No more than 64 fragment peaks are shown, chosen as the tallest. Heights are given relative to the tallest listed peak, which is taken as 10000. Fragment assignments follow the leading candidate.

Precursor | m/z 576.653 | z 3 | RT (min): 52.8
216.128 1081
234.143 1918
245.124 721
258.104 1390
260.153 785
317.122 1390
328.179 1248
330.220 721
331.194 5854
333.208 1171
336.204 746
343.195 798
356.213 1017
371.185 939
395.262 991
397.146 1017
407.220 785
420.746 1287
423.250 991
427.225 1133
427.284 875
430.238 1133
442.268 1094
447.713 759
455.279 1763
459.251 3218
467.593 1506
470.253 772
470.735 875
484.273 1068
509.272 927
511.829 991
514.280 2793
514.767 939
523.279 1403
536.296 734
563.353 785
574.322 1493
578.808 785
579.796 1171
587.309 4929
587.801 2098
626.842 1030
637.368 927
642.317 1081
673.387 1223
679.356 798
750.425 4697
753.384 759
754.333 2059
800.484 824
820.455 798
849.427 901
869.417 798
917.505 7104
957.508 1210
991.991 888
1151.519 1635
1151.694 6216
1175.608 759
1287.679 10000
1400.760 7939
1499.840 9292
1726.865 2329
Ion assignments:
| m/z | ion |
|---|---|
| 234.143 | y2 |
| 328.179 | b3 |
| 331.194 | y3 |
| 343.195 | int. VKD |
| 356.213 | int. LLE |
| 423.250 | b4-H2O |
| 459.251 | y8++ |
| 467.593 | y12+++ |
| 484.273 | int. LLEQ |
| 514.280 | y9-H2O++ |
| 514.767 | y9-NH3++ |
| 523.279 | y9++ |
| 574.322 | y5 |
| 578.808 | y10-H2O++ |
| 587.801 | y10++ |
| 673.387 | y6 |
| 750.425 | y13++ |
| 820.455 | y7 |
| 917.505 | y8 |
| 1287.679 | y11 |
| 1400.760 | y12 |
| 1499.840 | y13 |
Proposed peptide: EVVLLEQPFVKDPSK, confident
Chemical formula: C80H130N18O24
Cleavages seen: 11 of 14
Residues whose order the peaks leave open: E1-V2, K11-D12, S14-K15

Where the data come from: Proteolysis was carried out with trypsin.